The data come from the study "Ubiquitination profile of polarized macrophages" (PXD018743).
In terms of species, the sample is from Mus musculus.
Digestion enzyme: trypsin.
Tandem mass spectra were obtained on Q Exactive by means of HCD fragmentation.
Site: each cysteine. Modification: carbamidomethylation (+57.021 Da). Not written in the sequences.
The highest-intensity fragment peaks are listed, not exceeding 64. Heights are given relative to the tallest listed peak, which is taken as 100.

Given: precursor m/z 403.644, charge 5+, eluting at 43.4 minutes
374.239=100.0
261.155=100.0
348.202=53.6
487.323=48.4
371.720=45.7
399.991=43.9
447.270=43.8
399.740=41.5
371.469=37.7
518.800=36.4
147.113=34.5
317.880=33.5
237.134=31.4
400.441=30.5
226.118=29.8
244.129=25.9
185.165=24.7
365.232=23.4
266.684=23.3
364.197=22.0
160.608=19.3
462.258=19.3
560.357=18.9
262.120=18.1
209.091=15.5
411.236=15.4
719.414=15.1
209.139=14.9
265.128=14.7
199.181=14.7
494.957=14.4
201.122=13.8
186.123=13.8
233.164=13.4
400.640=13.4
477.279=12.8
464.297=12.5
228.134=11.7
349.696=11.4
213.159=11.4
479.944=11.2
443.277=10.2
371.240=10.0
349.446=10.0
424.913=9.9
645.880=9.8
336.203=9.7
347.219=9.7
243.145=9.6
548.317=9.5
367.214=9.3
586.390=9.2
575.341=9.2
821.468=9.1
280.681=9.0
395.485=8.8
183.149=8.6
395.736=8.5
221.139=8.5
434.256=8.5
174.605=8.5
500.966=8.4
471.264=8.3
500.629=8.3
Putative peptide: KVHVIFNYKGKNVLINK
Estimated confidence: firm, 99%
Theoretical neutral mass: 2013.1888 Da
Explained intensity: 54%
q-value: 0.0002
Taxon: Mus musculus
Observed mass: 2013.184 Da
Residues the ladder does not order: K1-H3, N7-K9, G10-N12
Fragment matches: 147.113 (y1) | 261.155 (y2) | 374.239 (y3) | 487.323 (y4) | 586.390 (y5) | 443.277 (y8^2+) | 645.880 (y11^2+) | 719.414 (y12^2+) | 479.944 (y12^3+) | 365.232 (b3) | 464.297 (b4) | 243.145 (y2-H2O) | 244.129 (y2-NH3) | 347.219 (b3-H2O) | 348.202 (b3-NH3) | 174.605 (b3-NH3^2+) | 447.270 (b4-NH3) | 560.357 (b5-NH3) | 280.681 (b5-NH3^2+) | 821.468 (b7-NH3) | 411.236 (b7-NH3^2+) | 185.165 (int. VI-CO) | 186.123 (int. KG) | 209.139 (int. VH-CO) | 213.159 (int. VI) | 228.134 (int. IN) | 237.134 (int. VH) | 262.120 (int. FN) | 336.203 (int. VHV) | 477.279 (int. YKGK)